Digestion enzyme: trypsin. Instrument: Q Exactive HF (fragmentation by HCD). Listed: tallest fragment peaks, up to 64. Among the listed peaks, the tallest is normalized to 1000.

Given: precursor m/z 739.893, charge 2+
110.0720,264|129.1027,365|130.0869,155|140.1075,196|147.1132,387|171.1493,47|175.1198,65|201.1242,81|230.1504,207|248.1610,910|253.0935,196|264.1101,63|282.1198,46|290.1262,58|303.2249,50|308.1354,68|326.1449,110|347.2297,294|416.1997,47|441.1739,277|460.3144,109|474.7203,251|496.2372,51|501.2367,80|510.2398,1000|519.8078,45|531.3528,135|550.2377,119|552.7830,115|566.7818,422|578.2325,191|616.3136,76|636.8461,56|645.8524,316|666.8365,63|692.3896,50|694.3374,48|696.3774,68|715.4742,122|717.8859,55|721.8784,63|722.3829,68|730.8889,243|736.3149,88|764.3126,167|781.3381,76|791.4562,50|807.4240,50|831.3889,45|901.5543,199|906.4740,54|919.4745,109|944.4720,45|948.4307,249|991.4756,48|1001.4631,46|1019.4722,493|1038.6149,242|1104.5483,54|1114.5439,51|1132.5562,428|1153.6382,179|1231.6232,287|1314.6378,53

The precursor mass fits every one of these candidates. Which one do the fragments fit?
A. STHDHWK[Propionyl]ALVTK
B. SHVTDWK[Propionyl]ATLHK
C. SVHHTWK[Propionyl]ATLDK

A - STHDHWK[Propionyl]ALVTK. Matches (b and y ions) = 25 for A, 3 for B and 5 for C.

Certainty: good
Ion assignments: 110.0720 is imm(H), 129.1027 is y1-H2O, 130.0869 is y1-NH3, 147.1132 is y1, 201.1242 is int VT, 230.1504 is y2-H2O, 248.1610 is y2, 253.0935 is int HD, 308.1354 is b3-H2O, 326.1449 is b3, 347.2297 is y3, 441.1739 is b4, 460.3144 is y4, 474.7203 is b7 2+, 501.2367 is b8-H2O 2+, 510.2398 is b8 2+, 519.8078 is y8 2+, 531.3528 is y5, 550.2377 is a5, 566.7818 is b9 2+, 578.2325 is b5, 616.3136 is b10 2+, 636.8461 is y10-H2O 2+, 645.8524 is y10 2+, 666.8365 is b11 2+, 696.3774 is y11 2+, 715.4742 is y6, 730.8889 is precursor-H2O 2+, 736.3149 is a6, 764.3126 is b6, 901.5543 is y7, 948.4307 is b7, 991.4756 is a8, 1001.4631 is b8-H2O, 1019.4722 is b8, 1038.6149 is y8, 1114.5439 is b9-H2O, 1132.5562 is b9, 1153.6382 is y9, 1231.6232 is b10